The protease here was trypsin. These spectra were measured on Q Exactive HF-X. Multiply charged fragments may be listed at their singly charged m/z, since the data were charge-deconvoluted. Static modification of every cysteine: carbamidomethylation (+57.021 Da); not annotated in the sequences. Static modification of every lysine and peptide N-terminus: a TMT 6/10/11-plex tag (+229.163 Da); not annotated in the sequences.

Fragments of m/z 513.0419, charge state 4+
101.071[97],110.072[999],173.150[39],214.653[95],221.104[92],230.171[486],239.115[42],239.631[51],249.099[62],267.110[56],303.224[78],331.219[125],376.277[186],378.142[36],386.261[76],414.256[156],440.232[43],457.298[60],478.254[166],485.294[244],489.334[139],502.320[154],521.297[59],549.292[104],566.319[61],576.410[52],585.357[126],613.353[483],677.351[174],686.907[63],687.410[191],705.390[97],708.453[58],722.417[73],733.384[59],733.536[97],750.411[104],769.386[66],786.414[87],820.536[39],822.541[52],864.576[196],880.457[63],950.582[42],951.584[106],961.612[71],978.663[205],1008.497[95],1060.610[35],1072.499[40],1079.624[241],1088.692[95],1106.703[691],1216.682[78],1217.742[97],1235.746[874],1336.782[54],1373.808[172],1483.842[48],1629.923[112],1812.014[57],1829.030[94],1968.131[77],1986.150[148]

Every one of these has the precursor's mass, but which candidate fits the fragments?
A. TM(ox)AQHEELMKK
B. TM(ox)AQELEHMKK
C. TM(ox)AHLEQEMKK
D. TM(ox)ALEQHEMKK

Pick A, TM(ox)AQHEELMKK. Per candidate, the matched b and y ions number 12 for A, 8 for B, 6 for C and 6 for D.

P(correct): 0.99
Ions assigned: 376.277 -> y1, 733.536 -> y2, 864.576 -> y3, 489.334 -> y4(2+), 1106.703 -> y5, 1235.746 -> y6, 686.907 -> y7(2+), 331.219 -> b1, 478.254 -> b2, 549.292 -> b3, 677.351 -> b4, 1072.499 -> b7, 1088.692 -> y5-18, 1217.742 -> y6-18, 1483.842 -> y8-17, 414.256 -> b2-64, 485.294 -> b3-64, 613.353 -> b4-64, 750.411 -> b5-64, 1008.497 -> b7-64, 303.224 -> a1, 521.297 -> a3, 239.115 -> int(HE-28), 249.099 -> int(HE-18), 267.110 -> int(HE), 101.071 -> immonium Q, 110.072 -> immonium H, 230.171 -> cleaved tag